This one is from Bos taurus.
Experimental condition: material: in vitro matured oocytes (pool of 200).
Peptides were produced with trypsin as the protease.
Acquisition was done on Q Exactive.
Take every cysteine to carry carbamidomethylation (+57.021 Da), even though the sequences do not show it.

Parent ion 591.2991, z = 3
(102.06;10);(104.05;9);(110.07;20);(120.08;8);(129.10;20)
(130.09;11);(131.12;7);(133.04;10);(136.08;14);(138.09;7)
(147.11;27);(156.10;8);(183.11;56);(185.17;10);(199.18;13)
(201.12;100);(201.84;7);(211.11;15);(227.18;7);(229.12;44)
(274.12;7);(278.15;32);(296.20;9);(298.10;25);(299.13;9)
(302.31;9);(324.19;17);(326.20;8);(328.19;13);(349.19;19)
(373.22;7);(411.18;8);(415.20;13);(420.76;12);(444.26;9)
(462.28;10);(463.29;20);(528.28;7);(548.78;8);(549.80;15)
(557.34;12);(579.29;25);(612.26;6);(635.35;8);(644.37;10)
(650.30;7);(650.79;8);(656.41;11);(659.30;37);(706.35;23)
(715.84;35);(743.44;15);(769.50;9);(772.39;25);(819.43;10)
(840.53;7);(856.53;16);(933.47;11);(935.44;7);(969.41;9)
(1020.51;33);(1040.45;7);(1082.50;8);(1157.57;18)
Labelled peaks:
y(1)	147.11
y(2)	278.15
y(3)	349.19
y(4)	462.28
y(6)	706.35
y(7)	819.43
y(8)	933.47
y(9)	1020.51
y(10)	1157.57
y(10)^2+	579.29
y(11)^2+	659.30
y(12)^2+	715.84
y(13)^2+	772.39
b(2)	229.12
y(1)-18	129.10
y(1)-17	130.09
y(11)-18^2+	650.30
y(11)-17^2+	650.79
b(2)-18	211.11
b(3)-18	324.19
b(8)-18	935.44
a(1)	102.06
a(2)	201.12
int. IL-28	199.18
int. IL	227.18
int. LC	274.12
int. CH	298.10
int. LCH	411.18
imm M	104.05
imm H	110.07
imm C(cam)	133.04
Best match: EVILCHSNLDELAMK (prob. 99%)
Formula: C75H126N20O25S2
Calculated monoisotopic mass: 1770.8644 Da
Share of listed intensity explained: 63%
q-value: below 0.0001
Organism: Bos taurus
Measured neutral mass: 1770.875 Da
Stretches of unproven order: E1-V2, D10-E11